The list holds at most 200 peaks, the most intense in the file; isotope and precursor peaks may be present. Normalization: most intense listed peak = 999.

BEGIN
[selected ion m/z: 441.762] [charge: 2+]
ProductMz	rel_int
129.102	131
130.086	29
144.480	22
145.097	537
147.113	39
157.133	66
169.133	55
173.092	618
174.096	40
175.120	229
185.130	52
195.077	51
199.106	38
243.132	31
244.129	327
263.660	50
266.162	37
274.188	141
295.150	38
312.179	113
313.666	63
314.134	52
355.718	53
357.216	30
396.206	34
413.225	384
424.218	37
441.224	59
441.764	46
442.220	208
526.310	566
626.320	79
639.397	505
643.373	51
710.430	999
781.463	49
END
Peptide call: TAALLTHR
Estimated confidence: very strong
PTMs: none; Chemical formula: C38H67N13O11; Theoretical neutral mass: 881.5083 Da; Explained intensity: 81%; Bonds covered: 7 of 7; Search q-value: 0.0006; From protein: High mobility group protein 20A (LOC113499039, A0A7E5W3G0); Organism: Trichoplusia ni
Assignments: 145.097 [a2], 157.133 [internal AL-CO], 173.092 [b2], 174.096 [b2 isotope], 175.120 [y1], 185.130 [internal AL], 244.129 [b3], 263.660 [y4^2+], 295.150 [y2-NH3], 312.179 [y2], 355.718 [y6^2+], 357.216 [b4], 396.206 [y3-NH3], 413.225 [y3], 441.764 [parent^2+], 526.310 [y4], 639.397 [y5], 710.430 [y6], 781.463 [y7]

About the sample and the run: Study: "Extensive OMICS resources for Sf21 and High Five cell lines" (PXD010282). The study's record names Spodoptera frugiperda and Trichoplusia ni. Sample conditions: strain: High Five; material: cells; extract: tryptic peptides, high pH reversed-phase prefractionated; method: MaxQuant Andromeda peak list, HCD FTMS. The digesting enzyme was trypsin. Multiply charged fragments may be listed at their singly charged m/z, since the data were charge-deconvoluted.